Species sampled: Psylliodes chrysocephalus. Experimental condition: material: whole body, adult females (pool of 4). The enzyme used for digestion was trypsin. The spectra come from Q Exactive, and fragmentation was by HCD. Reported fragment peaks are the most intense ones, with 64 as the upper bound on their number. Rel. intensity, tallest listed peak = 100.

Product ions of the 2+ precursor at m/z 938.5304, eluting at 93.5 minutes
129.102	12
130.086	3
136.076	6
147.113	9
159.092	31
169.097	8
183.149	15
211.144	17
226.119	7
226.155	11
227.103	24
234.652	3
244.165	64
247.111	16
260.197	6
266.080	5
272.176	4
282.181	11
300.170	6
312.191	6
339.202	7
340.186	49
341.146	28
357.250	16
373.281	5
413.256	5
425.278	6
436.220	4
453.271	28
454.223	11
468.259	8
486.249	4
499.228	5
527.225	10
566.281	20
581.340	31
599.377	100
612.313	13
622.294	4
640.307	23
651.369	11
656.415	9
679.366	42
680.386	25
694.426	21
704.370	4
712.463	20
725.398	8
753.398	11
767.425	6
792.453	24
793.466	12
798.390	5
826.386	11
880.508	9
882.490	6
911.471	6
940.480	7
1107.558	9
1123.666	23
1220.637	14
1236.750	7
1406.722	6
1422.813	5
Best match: LPAGDWLWPAIWLLPK [very high, 99%]
PTMs: none; Explained intensity: 48%; Protein's organism: Psylliodes chrysocephalus; Neutral mass: 1875.046 Da
Explained peaks:
147.113	y1+
244.165	y2+
357.250	y3+
656.415	y5+
1123.666	y9+
1236.750	y10+
1422.813	y11+
211.144	b2+
282.181	b3+
339.202	b4+
454.223	b5+
640.307	b6+
753.398	b7+
1107.558	b10+
1220.637	b11+
1406.722	b12+
129.102	y1-H2O+
130.086	y1-NH3+
226.155	y2-H2O+
436.220	b5-H2O+
622.294	b6-H2O+
183.149	a2+
612.313	a6+
725.398	a7+
226.119	internal PAG
341.146	internal PAGD
413.256	internal IWL
468.259	internal LWPA
486.249	internal WLW
527.225	internal PAGDW
581.340	internal PAIWL
694.426	internal PAIWLL
159.092	imm(W)